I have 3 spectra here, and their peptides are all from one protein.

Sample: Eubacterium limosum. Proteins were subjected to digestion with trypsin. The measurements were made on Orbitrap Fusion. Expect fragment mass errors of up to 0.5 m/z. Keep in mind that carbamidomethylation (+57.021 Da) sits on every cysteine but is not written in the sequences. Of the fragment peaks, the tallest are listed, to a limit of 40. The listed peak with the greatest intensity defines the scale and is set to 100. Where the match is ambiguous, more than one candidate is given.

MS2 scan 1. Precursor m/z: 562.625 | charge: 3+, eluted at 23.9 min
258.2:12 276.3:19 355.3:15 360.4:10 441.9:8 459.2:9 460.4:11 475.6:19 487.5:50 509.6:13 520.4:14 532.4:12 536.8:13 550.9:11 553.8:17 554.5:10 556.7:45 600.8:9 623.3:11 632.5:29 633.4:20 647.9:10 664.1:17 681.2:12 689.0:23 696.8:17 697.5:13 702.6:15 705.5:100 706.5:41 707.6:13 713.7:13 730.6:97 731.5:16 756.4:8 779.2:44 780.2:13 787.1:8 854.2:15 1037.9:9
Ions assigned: y3 at 360.4, y6 2+ at 355.3, y14 2+ at 730.6, y14 3+ at 487.5, y15 2+ at 787.1, b13 2+ at 664.1, b15 2+ at 756.4, b11-H2O 2+ at 553.8, parent-H2O 3+ at 556.7
Leading candidate: LIGHGDIVGDFSDGKR, very high

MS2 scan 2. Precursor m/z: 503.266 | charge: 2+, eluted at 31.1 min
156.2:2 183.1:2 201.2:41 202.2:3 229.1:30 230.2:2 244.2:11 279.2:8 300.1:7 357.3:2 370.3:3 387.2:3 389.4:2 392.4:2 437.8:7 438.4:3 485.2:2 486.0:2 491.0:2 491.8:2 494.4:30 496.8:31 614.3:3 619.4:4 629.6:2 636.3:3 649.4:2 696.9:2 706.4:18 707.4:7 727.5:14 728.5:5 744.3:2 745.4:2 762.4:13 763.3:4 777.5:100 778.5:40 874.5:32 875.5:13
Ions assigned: y2 at 244.2, y3 at 357.3, y5 at 619.4, y6 at 706.4, y7 at 777.5, b2 at 229.1, b3 at 300.1, b4 at 387.2, b6 at 649.4, b7 at 762.4, b5-NH3 at 485.2, b7-H2O at 744.3, a2 at 201.2, parent-H2O 2+ at 494.4, y6 isotope at 707.4, b7 isotope at 763.3, y7 isotope at 778.5
Leading candidate: DIASDFLPK, very high

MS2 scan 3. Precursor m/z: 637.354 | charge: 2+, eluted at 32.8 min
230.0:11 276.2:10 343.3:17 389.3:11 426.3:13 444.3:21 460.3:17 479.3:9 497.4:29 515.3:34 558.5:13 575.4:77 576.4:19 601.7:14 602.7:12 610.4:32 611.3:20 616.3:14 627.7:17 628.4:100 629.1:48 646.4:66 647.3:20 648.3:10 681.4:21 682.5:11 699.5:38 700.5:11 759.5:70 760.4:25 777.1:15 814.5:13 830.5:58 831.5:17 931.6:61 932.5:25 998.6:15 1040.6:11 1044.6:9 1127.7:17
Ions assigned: y2 at 276.2, y3 at 389.3, y4 at 460.3, y5 at 575.4, y6 at 646.4, y7 at 759.5, y8 at 830.5, y9 at 931.6, y10 at 1044.6, y11 2+ at 558.5, b3 at 230.0, b4 at 343.3, b5 at 444.3, b6 at 515.3, b8 at 699.5, b9 at 814.5, b11 at 998.6, b12 at 1127.7, b5-H2O at 426.3, b6-H2O at 497.4, b7-H2O at 610.4, b8-H2O at 681.4, y5 isotope at 576.4, y6 isotope at 647.3, b8-H2O isotope at 682.5, b8 isotope at 700.5, y7 isotope at 760.4, y8 isotope at 831.5, y9 isotope at 932.5
Leading candidate: SAALTAIADALEK, very high

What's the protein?
Gamma-glutamyl phosphate reductase (proA, A0ABT5UT19).

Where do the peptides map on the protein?
SAALTAIADALEK (28-40), DIASDFLPK (265-273), LIGHGDIVGDFSDGKR (405-420).

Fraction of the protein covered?
The peptides cover 38 of the 433 residues, i.e. 9%.